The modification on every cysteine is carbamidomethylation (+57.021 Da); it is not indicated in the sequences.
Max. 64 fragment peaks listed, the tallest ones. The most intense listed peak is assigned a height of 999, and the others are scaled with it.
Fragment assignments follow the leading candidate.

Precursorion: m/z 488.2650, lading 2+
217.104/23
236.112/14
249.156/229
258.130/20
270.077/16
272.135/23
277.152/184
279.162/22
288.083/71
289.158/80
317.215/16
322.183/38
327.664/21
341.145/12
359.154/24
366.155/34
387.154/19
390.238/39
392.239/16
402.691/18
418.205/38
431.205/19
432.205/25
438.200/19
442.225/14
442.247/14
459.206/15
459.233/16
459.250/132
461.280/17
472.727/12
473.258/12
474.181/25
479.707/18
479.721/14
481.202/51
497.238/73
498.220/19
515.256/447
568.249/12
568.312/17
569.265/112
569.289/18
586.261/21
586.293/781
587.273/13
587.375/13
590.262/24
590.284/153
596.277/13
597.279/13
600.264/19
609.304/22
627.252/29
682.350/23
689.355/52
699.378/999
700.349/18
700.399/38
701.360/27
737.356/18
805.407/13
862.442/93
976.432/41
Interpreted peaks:
249.156: a2
258.130: y4^2+
272.135: y2-NH3
277.152: b2
289.158: y2
341.145: int. PEN
390.238: b3
418.205: y3
461.280: b4
497.238: y4-H2O
515.256: y4
569.265: y5-NH3
586.293: y5
682.350: y6-NH3
699.378: y6
862.442: y7
Possible identities:
* LYIAPENR (very strong, 99%)
Modifications: none | Chemical formula: C44H70N12O13 | Precursor error: -3.2 ppm | Share of listed intensity explained: 71% | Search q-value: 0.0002 | Protein: Zinc metalloprotease (CCNA_03619, A0A0H3CCN8) | Measured neutral mass: 974.515 Da | Residues the ladder does not order: N7-R8

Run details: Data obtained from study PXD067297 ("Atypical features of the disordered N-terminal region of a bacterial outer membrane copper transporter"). In terms of species, the sample is from Caulobacter vibrioides NA1000. Recorded for this sample: strain: NA1000; medium: PYE. Digestion of the proteins employed trypsin. Recorded on timsTOF Pro.